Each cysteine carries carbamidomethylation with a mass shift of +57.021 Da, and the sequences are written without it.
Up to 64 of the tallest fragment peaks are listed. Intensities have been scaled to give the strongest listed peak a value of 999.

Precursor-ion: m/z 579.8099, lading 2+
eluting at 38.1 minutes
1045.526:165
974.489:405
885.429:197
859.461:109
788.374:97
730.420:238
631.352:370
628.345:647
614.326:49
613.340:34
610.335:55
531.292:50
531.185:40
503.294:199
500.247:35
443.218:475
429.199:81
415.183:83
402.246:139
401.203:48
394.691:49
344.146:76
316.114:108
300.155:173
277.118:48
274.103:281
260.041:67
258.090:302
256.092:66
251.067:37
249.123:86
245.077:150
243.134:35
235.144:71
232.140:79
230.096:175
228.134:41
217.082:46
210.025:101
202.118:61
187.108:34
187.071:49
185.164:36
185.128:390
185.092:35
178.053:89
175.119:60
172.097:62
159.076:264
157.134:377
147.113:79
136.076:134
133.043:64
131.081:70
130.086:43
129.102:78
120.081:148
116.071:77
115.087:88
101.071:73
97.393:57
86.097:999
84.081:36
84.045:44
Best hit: IADEVQTGLGR 0.99
Chemical formula: C48H83N15O18 | Theoretical neutral mass: 1157.6041 Da | Intensity explained: 55% | Cleavages seen: 9 of 10 | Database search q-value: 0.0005 | From protein: Ornithine aminotransferase (PLOB_00032001, A0ABN8NYW0) | Location: 251-261 | Neutral mass: 1157.605 Da | Order taken from the database: G8-L9
Interpreted peaks: E-H2O immonium at 84.045, L/I immonium at 86.097, Q immonium at 101.071, internal TG-CO at 131.081, a2 at 157.134, internal TG at 159.076, y1 at 175.119, b2 at 185.128, internal AD at 187.071, internal DE-CO at 217.082, internal VQ at 228.134, y2 at 232.140, internal DE at 245.077, b3 at 300.155, internal ADE at 316.114, internal DEV at 344.146, a4 at 401.203, y4 at 402.246, internal ADEV at 415.183, b4 at 429.199, y5 at 503.294, y6-H2O at 613.340, y6-NH3 at 614.326, y6 at 631.352, y7 at 730.420, y8 at 859.461, y9 at 974.489, y10 at 1045.526

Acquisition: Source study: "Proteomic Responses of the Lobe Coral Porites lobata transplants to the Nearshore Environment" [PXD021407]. Sample: Porites lobata. Reciprocal transplant experiment with lobe coral colonies from a polluted nearshore site and a less polluted offshore site, testing whether the populations are locally adapted. Fragments of three colonies per population were back- or cross-transplanted for 30 days (4 origin-by-site treatments) and the coral host proteome was compared. Coral host S9 fraction in 6 M urea, centrifuged to remove zooxanthellae; reduced, alkylated, trypsin-digested; nanoLC C18 (5-35% acetonitrile, 90 min) on Q Exactive, top-20 DDA, triplicate injections, QC every 5th injection. Sample conditions: material: coral fragment; extract: host S9 post-mitochondrial protein fraction, tryptic digest. Proteins were subjected to digestion with trypsin. The measurements used Q Exactive as the mass spectrometer and HCD for fragmentation.